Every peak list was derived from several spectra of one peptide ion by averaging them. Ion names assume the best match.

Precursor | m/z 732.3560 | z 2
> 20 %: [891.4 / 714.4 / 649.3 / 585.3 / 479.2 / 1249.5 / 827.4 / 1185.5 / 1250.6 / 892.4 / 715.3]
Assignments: 479.2: y(4) | 649.3: y(6) +AV | 891.4: y(8) +LE | 1249.5: y(11) +DNE | 892.4: y(8) 13C | 1250.6: y(11) 13C
Proposed sequence: TLDNELEAVQGM(+15.99)K
How sure: 90%
Elemental formula: C60H102N16O24S | Calculated mass: 1462.6974 Da | Bonds covered: 4 of 12

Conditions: The sample under study is from Zea mays. The fragmentation method was HCD. Fragment masses are of low resolution, good to about 0.5 m/z.